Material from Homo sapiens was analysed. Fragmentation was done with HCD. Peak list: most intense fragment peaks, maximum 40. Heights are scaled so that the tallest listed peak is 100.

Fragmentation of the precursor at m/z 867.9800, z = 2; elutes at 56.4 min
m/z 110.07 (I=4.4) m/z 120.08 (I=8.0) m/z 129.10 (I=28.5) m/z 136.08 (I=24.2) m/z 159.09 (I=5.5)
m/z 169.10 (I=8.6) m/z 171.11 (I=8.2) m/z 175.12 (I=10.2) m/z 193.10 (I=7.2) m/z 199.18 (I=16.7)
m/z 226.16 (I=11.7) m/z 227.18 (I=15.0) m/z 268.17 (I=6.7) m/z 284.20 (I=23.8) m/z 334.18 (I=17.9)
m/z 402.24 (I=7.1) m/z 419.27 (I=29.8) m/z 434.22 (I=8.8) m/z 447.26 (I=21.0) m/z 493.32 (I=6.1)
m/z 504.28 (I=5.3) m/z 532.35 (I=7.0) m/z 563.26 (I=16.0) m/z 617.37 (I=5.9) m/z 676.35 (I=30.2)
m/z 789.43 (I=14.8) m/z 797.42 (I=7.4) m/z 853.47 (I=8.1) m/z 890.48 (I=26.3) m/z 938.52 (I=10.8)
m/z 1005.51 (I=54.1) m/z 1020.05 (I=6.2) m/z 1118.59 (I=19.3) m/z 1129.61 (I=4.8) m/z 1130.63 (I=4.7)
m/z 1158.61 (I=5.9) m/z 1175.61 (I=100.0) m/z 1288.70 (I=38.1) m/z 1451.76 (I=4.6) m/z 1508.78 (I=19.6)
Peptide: LLGYIGIDTIIEQMR, probability 0.99
Molecular formula: C78H131N19O23S | Calculated mass: 1733.9386 Da | Mass error: +3.9 ppm | Intensity explained: 77% | Backbone bonds with an ion: 12 of 14 | Protein match: Neuronal-specific septin-3 (SEPTIN3, Q9UH03) | Location: 38-52 | Organism: Homo sapiens | Order taken from the database: Q13-M14
Assignments:
m/z 110.07 (I=4.4)[?] m/z 120.08 (I=8.0)[?] m/z 129.10 (I=28.5)[?] m/z 136.08 (I=24.2)[Y immonium] m/z 159.09 (I=5.5)[?]
m/z 169.10 (I=8.6)[?] m/z 171.11 (I=8.2)[internal LG] m/z 175.12 (I=10.2)[y1] m/z 193.10 (I=7.2)[?] m/z 199.18 (I=16.7)[a2]
m/z 226.16 (I=11.7)[?] m/z 227.18 (I=15.0)[b2] m/z 268.17 (I=6.7)[?] m/z 284.20 (I=23.8)[b3] m/z 334.18 (I=17.9)[internal LGY]
m/z 402.24 (I=7.1)[?] m/z 419.27 (I=29.8)[a4] m/z 434.22 (I=8.8)[y3] m/z 447.26 (I=21.0)[b4] m/z 493.32 (I=6.1)[?]
m/z 504.28 (I=5.3)[?] m/z 532.35 (I=7.0)[?] m/z 563.26 (I=16.0)[y4] m/z 617.37 (I=5.9)[b6] m/z 676.35 (I=30.2)[y5]
m/z 789.43 (I=14.8)[y6] m/z 797.42 (I=7.4)[?] m/z 853.47 (I=8.1)[?] m/z 890.48 (I=26.3)[y7] m/z 938.52 (I=10.8)[?]
m/z 1005.51 (I=54.1)[y8] m/z 1020.05 (I=6.2)[?] m/z 1118.59 (I=19.3)[y9] m/z 1129.61 (I=4.8)[?] m/z 1130.63 (I=4.7)[?]
m/z 1158.61 (I=5.9)[?] m/z 1175.61 (I=100.0)[y10] m/z 1288.70 (I=38.1)[y11] m/z 1451.76 (I=4.6)[y12] m/z 1508.78 (I=19.6)[y13]